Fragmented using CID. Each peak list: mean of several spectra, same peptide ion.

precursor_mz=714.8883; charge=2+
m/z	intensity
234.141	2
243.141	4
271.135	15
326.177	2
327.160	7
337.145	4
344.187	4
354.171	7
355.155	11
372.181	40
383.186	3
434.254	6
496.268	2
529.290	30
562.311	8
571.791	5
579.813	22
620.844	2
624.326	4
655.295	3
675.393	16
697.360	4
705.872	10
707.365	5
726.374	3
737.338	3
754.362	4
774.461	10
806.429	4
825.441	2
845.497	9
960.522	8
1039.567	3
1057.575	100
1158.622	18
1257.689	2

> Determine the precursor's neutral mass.
Multiplying (m/z − 1.00728) by 2 gives a neutral mass of 1427.762 Da.

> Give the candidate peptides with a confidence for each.
GNVTPDAVLQTVSK
Confidence in the match: secure, 99%

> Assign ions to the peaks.
y2 234.141
y4 434.254
y5 562.311
y6 675.393
y7 774.461
y8 845.497
y9 960.522
y10 1057.575
y10++ 529.290
y11 1158.622
y11++ 579.813
y12 1257.689
b3 271.135
b4 372.181
b7 655.295
b8 754.362
y10-H2O 1039.567
b4-H2O 354.171
b4-NH3 355.155
b8-NH3 737.338
a3 243.141
a4 344.187
a8 726.374
p-H2O++ 705.872
internal PDAV 383.186
internal PDAVL 496.268
internal PDAVLQ 624.326

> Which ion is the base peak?
The signal at m/z 1057.575 corresponds to y10, namely the last 10 residues (PDAVLQTVSK), charge 1+.

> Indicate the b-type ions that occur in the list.
b3, b4, b7 and b8.

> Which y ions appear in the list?
y2, y4, y5, y6, y7, y8, y9, y10, y11 and y12.